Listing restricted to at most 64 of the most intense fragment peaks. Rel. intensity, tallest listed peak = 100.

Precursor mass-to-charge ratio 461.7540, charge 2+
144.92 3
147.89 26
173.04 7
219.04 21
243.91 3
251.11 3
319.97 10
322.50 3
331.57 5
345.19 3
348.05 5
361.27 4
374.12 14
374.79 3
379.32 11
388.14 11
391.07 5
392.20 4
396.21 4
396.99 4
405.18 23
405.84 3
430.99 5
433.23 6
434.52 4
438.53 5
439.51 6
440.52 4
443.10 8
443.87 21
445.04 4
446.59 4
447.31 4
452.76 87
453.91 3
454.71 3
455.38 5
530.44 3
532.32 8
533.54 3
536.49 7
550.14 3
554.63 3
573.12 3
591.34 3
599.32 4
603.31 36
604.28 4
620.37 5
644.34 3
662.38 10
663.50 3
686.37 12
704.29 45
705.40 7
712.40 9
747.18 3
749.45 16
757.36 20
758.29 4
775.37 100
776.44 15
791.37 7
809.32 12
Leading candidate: LPLHAATAE [99%]
Mods: none | Chemical formula: C41H67N11O13 | Calculated monoisotopic mass: 921.4920 Da | Precursor mass error: +1.6 ppm | Share of listed intensity explained: 68% | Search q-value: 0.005 | Taxon: Homo sapiens | Measured neutral mass: 921.493 Da | Specificity: one end was not made by the enzyme | Residues whose order the peaks leave open: L3-A5
Assignments:
  147.89 y(1) +E
  219.04 y(2) +A
  319.97 y(3) +T
  391.07 y(4) +A
  712.40 y(7) +LHA
  809.32 y(8) +P
  405.18 y(8)^2
  532.32 b(5)
  603.31 b(6) +A
  704.29 b(7) +T
  775.37 b(8) +A
  388.14 b(8)^2
  791.37 y(8)-18
  686.37 b(7)-18
  757.36 b(8)-18
  433.23 a(4)
  452.76 parent-18^2
  604.28 b(6)+i
  705.40 b(7)+i
  758.29 b(8)-18+i
  776.44 b(8)+i

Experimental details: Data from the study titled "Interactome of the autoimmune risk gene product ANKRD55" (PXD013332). The sample was taken from Homo sapiens. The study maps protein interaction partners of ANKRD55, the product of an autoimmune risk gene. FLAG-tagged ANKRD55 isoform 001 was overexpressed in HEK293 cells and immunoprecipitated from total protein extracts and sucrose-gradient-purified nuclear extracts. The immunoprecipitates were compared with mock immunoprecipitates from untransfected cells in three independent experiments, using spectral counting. Sample details: strain: HEK293; material: cells; genotype: overexpression of FLAG-ANKRD55 isoform 001; extract: total protein extract, FLAG immunoprecipitate; method: nanoLC-MS/MS, LTQ Orbitrap XL, DDA CID. Proteolytic enzyme: trypsin. Tandem mass spectra were obtained by CID. Fragment masses are of low resolution, good to about 0.5 m/z.